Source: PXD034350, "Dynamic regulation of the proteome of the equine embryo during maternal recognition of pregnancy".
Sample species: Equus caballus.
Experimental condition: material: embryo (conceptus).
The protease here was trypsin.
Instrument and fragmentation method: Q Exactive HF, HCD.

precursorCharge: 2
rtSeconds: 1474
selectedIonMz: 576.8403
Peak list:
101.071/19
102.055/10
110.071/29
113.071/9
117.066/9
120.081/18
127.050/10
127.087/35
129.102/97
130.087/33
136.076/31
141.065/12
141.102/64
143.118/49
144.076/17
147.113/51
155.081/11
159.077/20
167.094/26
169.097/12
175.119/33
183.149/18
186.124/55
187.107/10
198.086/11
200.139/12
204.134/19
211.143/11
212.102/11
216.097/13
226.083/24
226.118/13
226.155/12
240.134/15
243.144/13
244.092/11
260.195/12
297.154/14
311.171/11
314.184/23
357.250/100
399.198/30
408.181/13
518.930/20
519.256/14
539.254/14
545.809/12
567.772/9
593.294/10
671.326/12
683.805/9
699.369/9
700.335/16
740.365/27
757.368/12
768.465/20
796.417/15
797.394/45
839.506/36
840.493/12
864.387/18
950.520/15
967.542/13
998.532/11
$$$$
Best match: [+57.0215]-KQAGPASVPLK
Certainty: possible
Alternatives: K[+57.0215]QAGPASVPLK, unlikely
Positional isomers that this scan does not fully resolve.
Observed mass: 1151.666 Da
Peak annotations (best match): 147.11 = y1; 260.20 = y2; 357.25 = y3; 768.47 = y8; 839.51 = y9; 967.54 = y10; 186.12 = b1; 314.18 = b2; 796.42 = b8; 129.10 = y1-18; 130.09 = y1-17; 950.52 = y10-17; 297.15 = b2-17; 593.29 = b6-17; 226.12 = int(AGP); 101.07 = imm. Q